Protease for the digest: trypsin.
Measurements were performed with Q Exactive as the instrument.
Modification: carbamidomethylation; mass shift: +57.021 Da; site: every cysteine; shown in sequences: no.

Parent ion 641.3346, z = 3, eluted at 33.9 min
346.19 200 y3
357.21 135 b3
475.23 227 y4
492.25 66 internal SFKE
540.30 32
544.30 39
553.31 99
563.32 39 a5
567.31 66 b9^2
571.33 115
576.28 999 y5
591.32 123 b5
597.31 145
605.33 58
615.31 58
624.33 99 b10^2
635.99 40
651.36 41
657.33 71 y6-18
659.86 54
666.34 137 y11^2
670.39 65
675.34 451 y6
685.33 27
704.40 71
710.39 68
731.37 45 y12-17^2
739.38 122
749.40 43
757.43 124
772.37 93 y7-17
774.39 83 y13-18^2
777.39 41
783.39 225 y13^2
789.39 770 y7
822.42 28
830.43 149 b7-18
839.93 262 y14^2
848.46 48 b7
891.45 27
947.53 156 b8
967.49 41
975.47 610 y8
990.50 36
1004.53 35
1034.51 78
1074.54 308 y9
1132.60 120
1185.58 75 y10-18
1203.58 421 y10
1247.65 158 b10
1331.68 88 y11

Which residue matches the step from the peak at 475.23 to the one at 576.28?
Spacing 101.05 -> threonine (T), residue mass 101.05.

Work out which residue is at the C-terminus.
R, arginine.

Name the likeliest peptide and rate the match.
{"DKLSFKEVWNVTEGNR": "99%"}

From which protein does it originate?
Probable peroxygenase 3 (PXG3, O22788), residues 164 to 179.